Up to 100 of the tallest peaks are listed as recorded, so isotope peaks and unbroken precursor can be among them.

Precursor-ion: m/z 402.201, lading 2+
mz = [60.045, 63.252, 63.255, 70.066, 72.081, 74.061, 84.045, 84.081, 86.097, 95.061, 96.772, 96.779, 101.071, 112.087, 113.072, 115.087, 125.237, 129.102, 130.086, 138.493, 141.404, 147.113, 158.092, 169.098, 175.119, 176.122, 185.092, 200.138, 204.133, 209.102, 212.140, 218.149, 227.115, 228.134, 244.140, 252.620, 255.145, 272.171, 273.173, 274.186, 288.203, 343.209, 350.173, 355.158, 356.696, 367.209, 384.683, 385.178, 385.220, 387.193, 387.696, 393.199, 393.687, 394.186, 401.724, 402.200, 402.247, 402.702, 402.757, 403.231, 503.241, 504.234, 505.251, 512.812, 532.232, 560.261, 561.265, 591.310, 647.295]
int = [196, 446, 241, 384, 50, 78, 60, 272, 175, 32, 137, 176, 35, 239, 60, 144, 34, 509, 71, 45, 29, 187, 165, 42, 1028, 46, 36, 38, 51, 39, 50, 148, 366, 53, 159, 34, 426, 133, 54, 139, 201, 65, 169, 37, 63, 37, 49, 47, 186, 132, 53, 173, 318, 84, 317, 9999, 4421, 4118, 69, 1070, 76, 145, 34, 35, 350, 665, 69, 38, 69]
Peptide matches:
1. SRGC[Carbamidomethyl]APR: very strong
PTMs: carbamidomethylation on C4; Calculated mass: 802.3868 Da; Matched intensity: 66%; Bond coverage: 5 of 6; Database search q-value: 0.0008; Order taken from the database: S1-R2
What each peak is: y1 = 175.119 | y2 = 272.171 | y3 = 343.209 | y4 = 503.241 | y5 = 560.261 | b2 = 244.140 | b5 = 532.232 | y1-NH3 = 158.092 | y2-NH3 = 255.145 | y6-NH3 2+ = 350.173 | b2-NH3 = 227.115 | a1 = 60.045 | a5 = 504.234 | p-H2O 2+ = 393.199 | p-NH3 2+ = 393.687 | p 2+ = 402.200 | internal AP = 169.098 | imm. P = 70.066 | imm. R-NH3 = 112.087 | y1 M+1 = 176.122 | y2 M+1 = 273.173 | p-NH3 2+ M+1 = 394.186 | p 2+ M+1 = 402.702 | y5 M+1 = 561.265

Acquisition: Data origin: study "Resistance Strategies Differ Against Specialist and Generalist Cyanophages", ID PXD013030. Conditions of this sample: organism: Synechococcus; treatment: cyanophage infection. Digested with trypsin. Instrument used: Q Exactive. Fragmentation used: HCD.